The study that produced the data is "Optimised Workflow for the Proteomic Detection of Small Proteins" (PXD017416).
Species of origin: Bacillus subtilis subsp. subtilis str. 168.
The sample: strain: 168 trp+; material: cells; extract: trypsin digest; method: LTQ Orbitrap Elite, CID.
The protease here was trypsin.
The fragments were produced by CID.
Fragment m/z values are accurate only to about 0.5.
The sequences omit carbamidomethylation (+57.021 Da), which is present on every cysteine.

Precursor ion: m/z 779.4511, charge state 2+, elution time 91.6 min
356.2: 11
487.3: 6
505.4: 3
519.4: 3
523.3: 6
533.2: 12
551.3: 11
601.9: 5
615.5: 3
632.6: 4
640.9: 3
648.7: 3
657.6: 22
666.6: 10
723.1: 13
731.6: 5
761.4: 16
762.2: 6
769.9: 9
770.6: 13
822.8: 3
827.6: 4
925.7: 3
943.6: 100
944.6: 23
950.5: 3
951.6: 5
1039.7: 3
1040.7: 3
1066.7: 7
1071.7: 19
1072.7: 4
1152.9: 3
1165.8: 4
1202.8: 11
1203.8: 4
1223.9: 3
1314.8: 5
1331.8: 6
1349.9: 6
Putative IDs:
#1 ILEMKPDVILASTK, secure, 99%
Modifications: none
Formula: C70H124N16O21S
Theoretical neutral mass: 1556.8848 Da
Intensity explained: 73%
Backbone bonds with an ion: 10 of 13
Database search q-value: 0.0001
Order not shown by the fragments: P6-D7, S12-K14
Explained peaks:
m/z 356.2: b3
m/z 487.3: b4
m/z 519.4: y5
m/z 601.9: y11^2+
m/z 632.6: y6
m/z 657.6: y12-18^2+
m/z 666.6: y12^2+
m/z 723.1: y13^2+
m/z 731.6: y7
m/z 770.6: prec-18^2+
m/z 827.6: b7
m/z 925.7: y9-18
m/z 943.6: y9
m/z 944.6: y9 M+1
m/z 1039.7: b9
m/z 1071.7: y10
m/z 1072.7: y10 M+1
m/z 1152.9: b10
m/z 1202.8: y11
m/z 1203.8: y11 M+1
m/z 1223.9: b11
m/z 1314.8: y12-17
m/z 1331.8: y12